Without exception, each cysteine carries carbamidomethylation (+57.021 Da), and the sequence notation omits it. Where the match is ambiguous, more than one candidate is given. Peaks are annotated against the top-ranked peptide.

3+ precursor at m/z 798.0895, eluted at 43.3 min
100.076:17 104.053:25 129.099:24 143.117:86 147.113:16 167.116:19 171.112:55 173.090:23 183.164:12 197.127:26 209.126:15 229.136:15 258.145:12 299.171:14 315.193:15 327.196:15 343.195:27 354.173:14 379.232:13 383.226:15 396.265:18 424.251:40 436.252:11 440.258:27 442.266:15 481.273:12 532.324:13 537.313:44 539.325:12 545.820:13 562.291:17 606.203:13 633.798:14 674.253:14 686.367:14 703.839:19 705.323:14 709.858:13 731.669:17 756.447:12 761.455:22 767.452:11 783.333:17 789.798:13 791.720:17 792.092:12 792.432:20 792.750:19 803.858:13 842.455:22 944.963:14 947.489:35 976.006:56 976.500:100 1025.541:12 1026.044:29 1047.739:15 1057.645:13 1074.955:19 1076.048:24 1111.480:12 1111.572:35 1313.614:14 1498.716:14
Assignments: a2 (143.117), y1 (147.113), b2 (171.112), internal TVG (258.145), b4 (343.195), b5-H2O (424.251), b5 (442.266), b6-H2O (481.273), parent-H2O^3 (792.092), parent-H2O^3 13C (792.432), y17^2 (947.489), y18^2 (976.006), y18^2 13C (976.500), y19^2 (1025.541), y20^2 (1076.048), y21^2 (1111.572), y11 (1313.614)
Rank 1: AVATVGPISVAIDAGHESFLFYK (90%)
Theoretical neutral mass: 2391.2474 Da; Share of listed intensity explained: 42%; Backbone bonds with an ion: 7 of 22; Protein match: Procathepsin L (CTSL, P07711); Order not fixed by the main ion series: A1-V2, P7-I12, D13-Y22

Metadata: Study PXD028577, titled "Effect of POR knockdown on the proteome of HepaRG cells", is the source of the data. The sample under study is from Homo sapiens. Sample details: strain: HepaRG; material: differentiated HepaRG cells; genotype: vector control. Digestion: trypsin. These spectra were measured on 6550 iFunnel Q-TOF LC/MS.